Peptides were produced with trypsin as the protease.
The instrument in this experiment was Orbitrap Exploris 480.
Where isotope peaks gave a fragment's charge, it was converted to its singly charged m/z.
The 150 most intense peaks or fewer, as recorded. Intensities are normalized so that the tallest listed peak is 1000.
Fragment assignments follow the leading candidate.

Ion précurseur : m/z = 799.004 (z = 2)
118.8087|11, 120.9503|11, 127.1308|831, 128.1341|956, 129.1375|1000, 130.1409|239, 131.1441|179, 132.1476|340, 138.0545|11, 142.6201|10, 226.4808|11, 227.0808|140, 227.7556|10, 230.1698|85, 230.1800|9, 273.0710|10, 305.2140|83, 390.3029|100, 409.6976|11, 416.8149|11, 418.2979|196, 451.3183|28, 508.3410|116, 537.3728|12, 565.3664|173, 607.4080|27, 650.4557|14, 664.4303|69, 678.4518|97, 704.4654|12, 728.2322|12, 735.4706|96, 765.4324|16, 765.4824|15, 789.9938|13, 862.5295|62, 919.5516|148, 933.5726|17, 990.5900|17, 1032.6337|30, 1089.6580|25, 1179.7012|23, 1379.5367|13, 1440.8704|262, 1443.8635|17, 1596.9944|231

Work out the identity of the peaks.
451.3183 [y1], 508.3410 [y2], 607.4080 [y3], 664.4303 [y4], 765.4824 [y5], 862.5295 [y6], 919.5516 [y7], 1032.6337 [y8], 1179.7012 [y9], 418.2979 [b1], 565.3664 [b2], 678.4518 [b3], 735.4706 [b4], 933.5726 [b6], 990.5900 [b7], 1089.6580 [b8], 390.3029 [a1], 537.3728 [a2], 650.4557 [a3], 789.9938 [precursor-H2O²⁺], 1596.9944 [precursor], 305.2140 [tag ion], 127.1308 [reporter], 128.1341 [reporter], 129.1375 [reporter], 130.1409 [reporter], 131.1441 [reporter], 132.1476 [reporter]

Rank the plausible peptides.
1) [TMTpro]-LFLGPTGVGK[TMTpro] (confidence 99%)

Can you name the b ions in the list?
b1, b2, b3, b4, b6, b7 and b8.

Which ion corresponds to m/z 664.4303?
At m/z 664.4303: y4, corresponding to the last 4 residues (GVGK), charge 1+.